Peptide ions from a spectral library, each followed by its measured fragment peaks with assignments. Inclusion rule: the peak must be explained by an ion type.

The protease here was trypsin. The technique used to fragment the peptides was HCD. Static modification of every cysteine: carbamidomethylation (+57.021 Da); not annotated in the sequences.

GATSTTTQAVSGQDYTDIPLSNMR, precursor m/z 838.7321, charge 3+
175.120 5 y(1)
183.149 5 int IP-CO
186.087 2 int GQ
211.144 2 int IP
212.103 2 b(3)-H2O
230.114 5 b(3)
251.103 4 int DY-CO
273.120 3 int SGQ
279.098 2 int DY
299.135 3 b(4)-H2O
301.114 3 int GQD
301.151 2 int TQA
359.190 11 y(6)(2+)
362.135 3 int DYT-H2O
380.147 3 int DYT
388.147 6 int SGQD
400.183 2 b(5)-H2O
420.203 2 y(3)
501.235 2 b(6)-H2O
507.237 11 y(4)
602.279 2 b(7)-H2O
620.320 7 y(5)
699.359 2 y(6)-H2O
700.347 6 y(6)-NH3
717.372 100 y(6)
730.341 2 b(8)-H2O
801.372 4 b(9)-H2O
819.382 4 b(9)
830.459 13 y(7)
900.437 4 b(10)-H2O
918.458 4 b(10)
945.485 13 y(8)
1046.529 13 y(9)
1209.595 4 y(10)
1305.593 2 b(14)
1324.613 5 y(11)
1596.742 2 y(14)
Conf.: 0.99